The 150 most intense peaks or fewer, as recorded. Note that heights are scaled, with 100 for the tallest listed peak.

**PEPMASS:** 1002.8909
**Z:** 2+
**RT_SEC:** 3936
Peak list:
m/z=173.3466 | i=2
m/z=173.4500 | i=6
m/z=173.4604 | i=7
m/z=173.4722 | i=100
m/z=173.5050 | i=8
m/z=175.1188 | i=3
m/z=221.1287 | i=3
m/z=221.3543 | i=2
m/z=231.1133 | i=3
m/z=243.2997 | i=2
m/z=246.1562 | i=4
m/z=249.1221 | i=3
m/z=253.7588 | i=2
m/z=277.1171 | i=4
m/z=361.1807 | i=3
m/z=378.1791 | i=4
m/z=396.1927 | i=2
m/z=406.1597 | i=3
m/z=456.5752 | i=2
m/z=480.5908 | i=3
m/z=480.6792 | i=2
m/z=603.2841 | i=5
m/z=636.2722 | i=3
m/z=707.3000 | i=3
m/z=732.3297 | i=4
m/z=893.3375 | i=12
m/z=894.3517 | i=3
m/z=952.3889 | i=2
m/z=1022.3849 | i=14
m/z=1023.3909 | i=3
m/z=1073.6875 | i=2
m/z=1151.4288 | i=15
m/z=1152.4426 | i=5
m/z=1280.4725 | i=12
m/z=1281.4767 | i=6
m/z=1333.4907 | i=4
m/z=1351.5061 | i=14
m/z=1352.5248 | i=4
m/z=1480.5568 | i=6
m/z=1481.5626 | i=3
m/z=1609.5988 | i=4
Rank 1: FTFEEAEEEC(cm)ENQDAR (almost certain)
Modified residues: carboxymethylation on C10 | Chemical formula: C82H117N21O36S | Calculated mass: 2003.7691 Da | Mass error: -0.9 ppm | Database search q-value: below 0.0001 | Order not fixed by the main ion series: F1-T2, N12-Q13
Matched peaks:
| m/z | ion |
|---|---|
| 175.12 | y1 |
| 221.13 | a2 |
| 231.11 | b2-H2O |
| 246.16 | y2 |
| 249.12 | b2 |
| 277.12 | FE internal |
| 361.18 | y3 |
| 378.18 | b3-H2O |
| 396.19 | b3 |
| 406.16 | FEE internal |
| 603.28 | y5 |
| 636.27 | b5-H2O |
| 707.30 | b6-H2O |
| 732.33 | y6 |
| 893.34 | y7 |
| 1022.38 | y8 |
| 1023.39 | y8 iso1 |
| 1151.43 | y9 |
| 1280.47 | y10 |
| 1281.48 | y10 iso1 |
| 1333.49 | y11-H2O |
| 1351.51 | y11 |
| 1480.56 | y12 |
| 1481.56 | y12 iso1 |
| 1609.60 | y13 |

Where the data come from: The biological source of the sample is Sus scrofa. Recorded for this sample: material: vocal fold; treatment: decellularized. The protein sample was treated with trypsin for digestion. Analysis was carried out on Orbitrap Fusion.